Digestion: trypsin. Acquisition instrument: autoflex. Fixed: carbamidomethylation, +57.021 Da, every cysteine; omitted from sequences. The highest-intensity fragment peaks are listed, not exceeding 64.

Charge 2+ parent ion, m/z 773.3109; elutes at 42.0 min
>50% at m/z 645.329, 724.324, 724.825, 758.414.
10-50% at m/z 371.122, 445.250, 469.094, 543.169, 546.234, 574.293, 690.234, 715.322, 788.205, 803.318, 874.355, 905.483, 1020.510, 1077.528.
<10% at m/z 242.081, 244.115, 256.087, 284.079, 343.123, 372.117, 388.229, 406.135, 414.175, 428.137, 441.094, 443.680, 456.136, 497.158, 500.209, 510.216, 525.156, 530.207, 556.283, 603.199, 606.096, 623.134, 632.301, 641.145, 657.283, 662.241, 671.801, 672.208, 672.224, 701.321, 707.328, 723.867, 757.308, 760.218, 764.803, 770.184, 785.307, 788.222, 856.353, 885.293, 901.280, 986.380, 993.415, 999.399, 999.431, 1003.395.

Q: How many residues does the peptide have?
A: 15 amino acid residues.

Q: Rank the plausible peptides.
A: DS[Phospho]GEGDFLAEGGGVR [firm]

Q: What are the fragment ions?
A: 388.229 (y4) | 445.250 (y5) | 574.293 (y6) | 645.329 (y7) | 758.414 (y8) | 905.483 (y9) | 1020.510 (y10) | 1077.528 (y11) | 632.301 (y13^2) | 469.094 (b4) | 641.145 (b6) | 788.205 (b7) | 556.283 (y6-H2O) | 371.122 (b4-H3PO4) | 428.137 (b5-H3PO4) | 543.169 (b6-H3PO4) | 623.134 (b6-H2O) | 690.234 (b7-H3PO4) | 803.318 (b8-H3PO4) | 874.355 (b9-H3PO4) | 1003.395 (b10-H3PO4) | 760.218 (a7) | 724.324 (precursor-H3PO4^2) | 764.803 (precursor-NH3^2) | 724.825 (precursor-H3PO4^2 13C)

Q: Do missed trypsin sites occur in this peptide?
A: None present.

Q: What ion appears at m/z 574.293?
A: The peak at m/z 574.293 belongs to y6, i.e. the last 6 residues (EGGGVR), charge 1+.

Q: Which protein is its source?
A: Fibrinogen alpha chain (FGA, P02671), residues 21 to 35.